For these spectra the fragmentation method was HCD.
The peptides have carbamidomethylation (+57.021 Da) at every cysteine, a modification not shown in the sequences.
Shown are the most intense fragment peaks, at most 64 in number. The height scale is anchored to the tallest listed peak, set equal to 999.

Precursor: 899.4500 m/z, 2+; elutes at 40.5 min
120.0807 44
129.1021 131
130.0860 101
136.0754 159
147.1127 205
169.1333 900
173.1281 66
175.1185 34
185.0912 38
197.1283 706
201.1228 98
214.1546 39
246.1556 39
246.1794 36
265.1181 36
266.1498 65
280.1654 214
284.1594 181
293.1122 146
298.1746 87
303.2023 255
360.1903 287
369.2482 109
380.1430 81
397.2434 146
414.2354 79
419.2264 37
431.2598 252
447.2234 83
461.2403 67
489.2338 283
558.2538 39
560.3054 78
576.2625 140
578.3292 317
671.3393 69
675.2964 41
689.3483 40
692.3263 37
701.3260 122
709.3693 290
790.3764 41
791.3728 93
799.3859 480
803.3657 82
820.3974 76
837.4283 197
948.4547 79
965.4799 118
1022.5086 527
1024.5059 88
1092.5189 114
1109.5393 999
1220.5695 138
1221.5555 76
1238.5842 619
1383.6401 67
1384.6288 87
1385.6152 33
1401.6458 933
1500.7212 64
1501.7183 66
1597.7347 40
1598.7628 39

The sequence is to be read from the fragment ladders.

Neutral precursor mass: 1796.885 Da, from m/z 899.4500 at charge 2+.

In the y series, reading runs from the C-terminus and begins at water plus a proton (19.018):
y1 147.1127: +128.0949 = K
y2 246.1794: +99.0667 = V
y3 303.2023: +57.0229 = G
y4 431.2598: +128.0575 = Q
y5 578.3292: +147.0694 = F
y6 709.3693: +131.0401 = M
y7 837.4283: +128.0590 = Q
y8 965.4799: +128.0516 = Q
y9 1022.5086: +57.0287 = G
y10 1109.5393: +87.0307 = S
y11 1238.5842: +129.0449 = E
y12 1401.6458: +163.0616 = Y
y13 1500.7212: +99.0754 = V
The whole peptide (MH+) lies 297.17 above the last y ion, matching an unassigned stretch

b-ion ladder, read starting at the N-terminus, from a single proton (1.007):
b2 201.1228: +200.1155 = possibly L/I + S, or T + V (order not shown)
b3 298.1746: +97.0518 = P
b4 397.2434: +99.0688 = V
b5 560.3054: +163.0620 = Y
b6 689.3483: +129.0429 = E
b 1220.5695: +531.2212 = an unassigned stretch

From these steps alone: (200.1155 Da)PVYESGQQMFQGVK.

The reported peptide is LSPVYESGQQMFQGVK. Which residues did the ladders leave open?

Gap 200.1155 -> LS (200.116)
Whole peptide: calculated 1796.877 Da, measured 1796.885.

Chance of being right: 99%
Matched peaks:
120.0807	Imm-F
129.1021	y1-H2O+
130.0860	y1-NH3+
136.0754	Imm-Y
147.1127	y1+
169.1333	int. PV-CO
173.1281	a2+
185.0912	int. SP
197.1283	int. PV
201.1228	b2+
246.1794	y2+
265.1181	int. YE-CO
266.1498	int. SPV-H2O
280.1654	b3-H2O+
284.1594	int. SPV
293.1122	int. YE
298.1746	b3+
303.2023	y3+
360.1903	int. PVY
369.2482	a4+
380.1430	int. YES
397.2434	b4+
414.2354	y4-NH3+
431.2598	y4+
447.2234	int. SPVY
489.2338	int. PVYE
560.3054	b5+
576.2625	int. PVYES
578.3292	y5+
671.3393	b6-H2O+
689.3483	b6+
692.3263	y12-H2O++
701.3260	y12++
709.3693	y6+
790.3764	y14-H2O++
799.3859	y14++
820.3974	y7-NH3+
837.4283	y7+
948.4547	y8-NH3+
965.4799	y8+
1022.5086	y9+
1092.5189	y10-NH3+
1109.5393	y10+
1220.5695	b11+
1221.5555	y11-NH3+
1238.5842	y11+
1383.6401	y12-H2O+
1384.6288	y12-NH3+
1401.6458	y12+
1500.7212	y13+
1501.7183	y13+ 13C